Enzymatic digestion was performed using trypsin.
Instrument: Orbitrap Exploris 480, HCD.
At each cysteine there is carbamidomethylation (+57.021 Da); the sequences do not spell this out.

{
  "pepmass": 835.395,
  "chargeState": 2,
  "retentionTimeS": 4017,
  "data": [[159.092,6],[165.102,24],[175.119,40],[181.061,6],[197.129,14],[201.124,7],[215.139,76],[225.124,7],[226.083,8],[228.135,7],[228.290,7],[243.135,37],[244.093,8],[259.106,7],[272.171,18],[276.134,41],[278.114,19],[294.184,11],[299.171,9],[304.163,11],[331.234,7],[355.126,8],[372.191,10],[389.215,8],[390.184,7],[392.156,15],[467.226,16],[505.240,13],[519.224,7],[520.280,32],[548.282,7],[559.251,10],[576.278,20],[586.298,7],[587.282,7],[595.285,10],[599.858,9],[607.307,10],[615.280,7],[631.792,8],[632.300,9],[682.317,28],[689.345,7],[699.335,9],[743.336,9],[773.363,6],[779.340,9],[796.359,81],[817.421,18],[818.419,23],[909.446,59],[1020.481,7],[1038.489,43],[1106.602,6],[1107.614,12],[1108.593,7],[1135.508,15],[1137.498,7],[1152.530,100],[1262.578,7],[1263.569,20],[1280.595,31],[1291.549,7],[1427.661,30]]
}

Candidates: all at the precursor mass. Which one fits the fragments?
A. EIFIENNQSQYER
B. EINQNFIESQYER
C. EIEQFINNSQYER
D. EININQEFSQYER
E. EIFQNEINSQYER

Answer: E

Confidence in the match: 99%
Peaks accounted for:
mz,ion
175.119,y1
304.163,y2
467.226,y3
595.285,y4
682.317,y5
796.359,y6
909.446,y7
1038.489,y8
1152.530,y9
1280.595,y10
1427.661,y11
243.135,b2
632.300,b5
779.340,y6-17
1020.481,y8-18
1135.508,y9-17
1262.578,y10-18
1263.569,y10-17
631.792,y10-18^2
225.124,b2-18
372.191,b3-18
615.280,b5-17
743.336,b6-18
215.139,a2
226.083,NE-18 internal
228.135,IN internal
244.093,NE internal
276.134,FQ internal
519.224,FQNE internal